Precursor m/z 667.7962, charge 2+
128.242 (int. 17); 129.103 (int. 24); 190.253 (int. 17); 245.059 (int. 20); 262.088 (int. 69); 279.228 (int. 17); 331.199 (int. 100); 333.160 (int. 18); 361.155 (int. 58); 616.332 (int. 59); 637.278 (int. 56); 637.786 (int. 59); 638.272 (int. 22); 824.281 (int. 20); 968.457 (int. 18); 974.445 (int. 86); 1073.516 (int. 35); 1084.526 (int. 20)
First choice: M[Oxidation]NVDENPSTPSK
Est. probability: 90%
Close rivals: none close
Mods: oxidation on M1
Chemical formula: C53H87N15O23S
Calculated mass: 1333.5820 Da
Error: -3.1 ppm
Bonds covered: 4 of 11
Source protein: Thioredoxin (trxA, A0A4P6HNJ5)
Position in protein: 56-67
Order taken from the database: M1-N2, D4-N6, P7-T9, P10-K12
Marked peaks: 331.20 y(3); 616.33 y(6); 974.45 y(9); 1073.52 y(10); 262.09 b(2); 361.16 b(3); 129.10 y(1)-H2O; 245.06 b(2)-NH3; 333.16 a(3)

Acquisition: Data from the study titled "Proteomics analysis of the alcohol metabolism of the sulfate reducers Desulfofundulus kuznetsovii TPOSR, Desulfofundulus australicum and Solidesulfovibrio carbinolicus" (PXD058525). Proteolytic enzyme: trypsin. Tandem mass spectra were obtained on Orbitrap Exploris 480 by means of HCD fragmentation.